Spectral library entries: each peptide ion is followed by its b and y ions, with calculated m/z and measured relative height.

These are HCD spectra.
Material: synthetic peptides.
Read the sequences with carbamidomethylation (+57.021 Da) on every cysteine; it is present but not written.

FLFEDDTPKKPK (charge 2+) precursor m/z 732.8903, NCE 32
147.1128 14 y1
244.1656 70 y2
261.1598 100 b2
372.2605 23 y3
408.2282 10 b3
529.2798 13 y9²⁺
597.4083 41 y5
602.8140 69 y10²⁺
652.2977 5 b5
659.3561 12 y11²⁺
698.4559 32 y6
813.4828 17 y7
928.5098 49 y8
1057.5524 62 y9
1204.6208 98 y10
1221.6150 25 b10

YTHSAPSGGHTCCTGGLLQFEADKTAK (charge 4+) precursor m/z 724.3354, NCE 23
147.1128 13 y1
218.1499 6 y2
224.1499 5 y4²⁺
265.1183 11 b2
319.1976 5 y3
381.7032 4 y7²⁺
402.1772 33 b3
447.2926 13 y4
455.2375 22 y8²⁺
489.2092 15 b4
498.2201 19 b10²⁺
519.2667 19 y9²⁺
544.5490 8 b16³⁺
548.7440 15 b11²⁺
560.2463 34 b5
562.3195 5 y5
575.8088 24 y10²⁺
582.2437 8 b17³⁺
619.9384 10 b18³⁺
628.7593 4 b12²⁺
633.3566 26 y6
633.9695 6 y17³⁺
679.6558 5 y18³⁺
746.6808 5 y21³⁺
759.2985 4 b14²⁺
762.3992 42 y7
779.0317 75 y22³⁺
802.7108 29 y23³⁺
816.3199 71 b16²⁺
819.9114 6 y15²⁺
831.7214 58 y24³⁺
872.8619 100 b17²⁺
877.4077 32 y25³⁺
899.9268 6 y16²⁺
909.4677 61 y8
916.7429 7 b26³⁺
929.4040 35 b18²⁺
950.4506 16 y17²⁺
993.4333 17 b19²⁺
1037.5262 24 y9

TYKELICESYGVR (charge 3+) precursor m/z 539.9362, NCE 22
175.1190 9 y1
247.6397 7 y4²⁺
265.1183 23 b2
274.1874 4 y2
291.1557 10 y5²⁺
318.1736 4 b5²⁺
331.2088 49 y3
355.6770 6 y6²⁺
374.7156 18 b6²⁺
393.2133 3 b3
435.6924 100 y7²⁺
454.7310 34 b7²⁺
492.2344 19 y8²⁺
494.2722 56 y4
519.2523 30 b8²⁺
522.2559 6 b4
548.7764 6 y9²⁺
562.7682 18 b9²⁺
581.3042 96 y5
613.2977 2 y10²⁺
635.3399 57 b5
677.3452 99 y11²⁺
710.3468 82 y6
748.4240 59 b6
758.8768 19 y12²⁺
870.3774 65 y7
908.4546 8 b7
983.4615 1 y8
1037.4972 5 b8
1124.5293 4 b9

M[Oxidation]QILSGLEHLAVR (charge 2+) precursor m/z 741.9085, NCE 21
175.1190 21 y1
274.1874 10 y2
276.1013 66 b2
345.2245 24 y3
389.1853 100 b3
458.3085 12 y4
502.2694 39 b4
547.8195 3 y10²⁺
589.3014 16 b5
595.3674 21 y5
604.3615 15 y11²⁺
646.3229 4 b6
668.3908 4 y12²⁺
724.4100 49 y6
759.4069 10 b7
837.4941 9 y7
888.4495 8 b8
894.5156 41 y8
981.5476 71 y9
1025.5084 5 b9
1094.6317 73 y10
1138.5925 11 b10
1207.7157 29 y11
1209.6296 4 b11
1308.6980 12 b12

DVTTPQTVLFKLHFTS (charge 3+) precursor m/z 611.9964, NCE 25
106.0499 2 y1
207.0975 4 y2
215.1026 34 b2
316.1503 8 b3
354.1660 3 y3
417.1980 1 b4
491.2249 3 y4
604.3090 2 y5
709.3956 100 y12²⁺
732.4039 5 y6
759.9194 30 y13²⁺
810.4432 96 y14²⁺
864.9696 2 b15²⁺
879.4723 5 y7
992.5564 6 y8
1091.6248 2 y9
1192.6725 2 y10

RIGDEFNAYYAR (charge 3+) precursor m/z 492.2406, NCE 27
175.1190 9 y1
205.1133 2 y3²⁺
246.1561 14 y2
270.1924 4 b2
286.1454 1 b5²⁺
286.6450 7 y4²⁺
322.1635 2 y5²⁺
327.2139 2 b3
359.6796 2 b6²⁺
379.1850 1 y6²⁺
409.2194 89 y3
416.7010 6 b7²⁺
442.2408 23 b4
452.2196 12 b8²⁺
452.7192 5 y7²⁺
571.2834 96 b5
572.2827 100 y4
643.3198 50 y5
718.3519 41 b6
757.3628 28 y6
832.3948 27 b7
903.4319 15 b8
904.4312 7 y7
1066.4952 1 b9

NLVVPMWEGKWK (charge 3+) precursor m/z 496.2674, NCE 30
147.1128 3 y1
228.1343 13 b2
327.2027 7 b3
333.1921 4 y2
417.2189 2 y6²⁺
426.2711 2 b4
482.7391 3 y7²⁺
518.3085 9 y4
531.2655 100 y8²⁺
580.7997 23 y9²⁺
630.3339 4 y10²⁺
647.3511 9 y5
833.4304 22 y6
964.4709 10 y7
1061.5237 25 y8

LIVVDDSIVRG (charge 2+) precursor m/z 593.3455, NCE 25
227.1754 91 b2
232.1404 5 y2
326.2438 40 b3
331.2088 4 y3
425.3122 6 b4
430.7273 2 y8²⁺
444.2929 3 y4
480.2614 19 y9²⁺
531.3250 8 y5
536.8035 3 y10²⁺
540.3392 2 b5
555.8295 2 b10²⁺
646.3519 12 y6
761.3788 51 y7
860.4472 62 y8
959.5156 100 y9
1072.5997 3 y10

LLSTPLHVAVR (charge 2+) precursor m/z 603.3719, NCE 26
175.1190 7 y1
227.1754 41 b2
274.1874 2 y2
291.1795 3 y5²⁺
314.2074 9 b3
345.2245 9 y3
396.2480 45 y7²⁺
415.2551 5 b4
444.2929 8 y4
446.7718 21 y8²⁺
490.2878 56 y9²⁺
546.8298 27 y10²⁺
581.3518 15 y5
694.4359 4 y6
762.4509 2 b7
791.4886 100 y7
861.5193 4 b8
892.5363 12 y8
932.5564 1 b9
979.5684 79 y9
1031.6248 4 b10
1092.6523 3 y10

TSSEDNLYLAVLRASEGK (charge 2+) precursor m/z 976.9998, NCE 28
147.1128 6 y1
204.1343 33 y2
420.2089 12 y4
634.2314 10 b6
647.3471 33 y6
717.4092 44 y13²⁺
747.3156 27 b7
760.4312 55 y7
774.9227 21 y14²⁺
839.4440 8 y15²⁺
859.4996 44 y8
882.9600 34 y16²⁺
910.3788 23 b8
926.4760 11 y17²⁺
930.5367 100 y9
1043.6207 86 y10
1206.6841 80 y11
1319.7682 10 y12
1433.8110 8 y13
1462.7537 8 b13

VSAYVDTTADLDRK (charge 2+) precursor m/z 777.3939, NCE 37
147.1128 7 y1
187.1077 18 b2
258.1448 33 b3
303.2139 46 y2
418.2408 5 y3
421.2082 17 b4
460.2458 2 y8²⁺
517.7593 4 y9²⁺
531.3250 47 y4
567.2935 3 y10²⁺
635.3035 2 b6
646.3519 17 y5
648.8251 2 y11²⁺
684.3437 2 y12²⁺
717.3890 23 y6
818.4366 32 y7
919.4843 64 y8
1034.5112 100 y9
1133.5797 56 y10
1296.6431 14 y11
1367.6802 10 y12
1454.7122 5 y13

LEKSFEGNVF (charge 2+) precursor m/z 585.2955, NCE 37
166.0863 100 y1
243.1339 15 b2
265.1547 17 y2
367.6896 3 b6²⁺
458.2609 12 b4
605.3293 11 b5
734.3719 17 b6
791.3934 15 b7
905.4363 32 b8
1004.5048 4 b9

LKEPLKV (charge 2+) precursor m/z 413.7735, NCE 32
118.0863 20 y1
242.1863 92 b2
246.1812 100 y2
291.1865 17 b5²⁺
355.2340 2 b6²⁺
357.2314 31 y6²⁺
359.2653 19 y3
371.2289 51 b3
456.3181 95 y4
468.2816 56 b4
581.3657 26 b5
585.3607 46 y5
709.4607 3 b6
713.4556 36 y6

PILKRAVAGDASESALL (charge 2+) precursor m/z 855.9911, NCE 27
211.1441 22 b2
245.1860 12 y2
324.2282 7 b3
511.3113 8 b10²⁺
546.8298 12 b11²⁺
590.3458 10 b12²⁺
654.8671 27 b13²⁺
679.4614 6 b6
690.3668 6 y7
698.3832 51 b14²⁺
733.9017 100 b15²⁺
778.5298 14 b7
790.4437 91 b16²⁺
849.5669 14 b8
1021.6153 13 b10
1092.6523 4 b11
1308.7271 10 b13
1387.7540 6 y14
1466.7961 8 b15